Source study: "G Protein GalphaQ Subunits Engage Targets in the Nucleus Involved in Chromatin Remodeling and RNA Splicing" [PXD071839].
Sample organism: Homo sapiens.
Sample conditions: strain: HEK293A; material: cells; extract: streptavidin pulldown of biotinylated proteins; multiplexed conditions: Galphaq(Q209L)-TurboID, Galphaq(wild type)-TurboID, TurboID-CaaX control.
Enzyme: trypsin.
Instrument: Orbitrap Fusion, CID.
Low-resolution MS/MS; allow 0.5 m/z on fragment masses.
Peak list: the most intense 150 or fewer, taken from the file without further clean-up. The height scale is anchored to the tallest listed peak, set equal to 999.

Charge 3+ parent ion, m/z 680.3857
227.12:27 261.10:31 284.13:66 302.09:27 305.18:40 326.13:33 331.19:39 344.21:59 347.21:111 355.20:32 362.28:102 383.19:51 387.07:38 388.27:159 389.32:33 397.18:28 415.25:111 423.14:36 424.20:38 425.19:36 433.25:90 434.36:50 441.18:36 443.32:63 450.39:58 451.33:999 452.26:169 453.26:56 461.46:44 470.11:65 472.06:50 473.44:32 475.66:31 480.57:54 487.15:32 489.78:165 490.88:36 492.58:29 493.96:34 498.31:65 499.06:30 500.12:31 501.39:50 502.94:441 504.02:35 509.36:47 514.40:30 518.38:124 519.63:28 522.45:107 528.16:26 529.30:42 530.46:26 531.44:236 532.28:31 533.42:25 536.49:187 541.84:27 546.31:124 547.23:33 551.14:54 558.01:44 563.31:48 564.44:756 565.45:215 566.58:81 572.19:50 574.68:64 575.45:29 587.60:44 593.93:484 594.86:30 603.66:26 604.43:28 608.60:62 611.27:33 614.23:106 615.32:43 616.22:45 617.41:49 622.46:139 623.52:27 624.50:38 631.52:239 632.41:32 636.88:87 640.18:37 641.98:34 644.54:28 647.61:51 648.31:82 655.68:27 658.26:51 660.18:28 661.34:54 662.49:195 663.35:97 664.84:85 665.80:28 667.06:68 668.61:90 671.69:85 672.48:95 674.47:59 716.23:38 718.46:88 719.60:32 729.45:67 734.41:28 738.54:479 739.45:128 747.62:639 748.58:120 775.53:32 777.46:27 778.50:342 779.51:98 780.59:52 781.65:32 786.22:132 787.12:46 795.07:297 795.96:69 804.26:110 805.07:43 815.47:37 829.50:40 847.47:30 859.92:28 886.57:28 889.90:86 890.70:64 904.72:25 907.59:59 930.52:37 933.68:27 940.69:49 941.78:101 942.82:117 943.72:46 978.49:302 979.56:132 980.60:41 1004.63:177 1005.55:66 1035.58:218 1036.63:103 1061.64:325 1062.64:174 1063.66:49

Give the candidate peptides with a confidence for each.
{"MEGDLK(tmtpro)GPEVDIK(tmtpro)": "almost certain, 99%"}

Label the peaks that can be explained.
y1	451.33
y2	564.44
y4	778.50
y5	907.59
y6	1004.63
y6²⁺	502.94
y7	1061.64
y7²⁺	531.44
y8²⁺	747.62
y9²⁺	804.26
y11³⁺	593.93
y12³⁺	636.88
b2	261.10
b4	433.25
b5	546.31
b6	978.49
b6²⁺	489.78
b7	1035.58
b7²⁺	518.38
b9²⁺	631.52
b11²⁺	738.54
y7-H2O²⁺	522.45
b4-H2O	415.25
b9-H2O²⁺	622.46
b12²⁺ or y9-H2O²⁺	795.07
y1+i	452.26
b5+i	547.23
y2+i	565.45
y4+i	779.51
b6+i	979.56
y6+i	1005.55
b7+i	1036.63
y7+i	1062.64

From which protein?
Neuroblast differentiation-associated protein AHNAK (AHNAK, Q09666), residues 3770 to 3782.

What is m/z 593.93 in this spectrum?
The ion y11³⁺ accounts for m/z 593.93: the last 11 residues (GDLKGPEVDIK), charge 3+.

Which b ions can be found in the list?
b2, b4, b5, b6, b7, b9 and b11.

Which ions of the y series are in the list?
y1, y2, y4, y5, y6, y7, y8, y9, y11 and y12.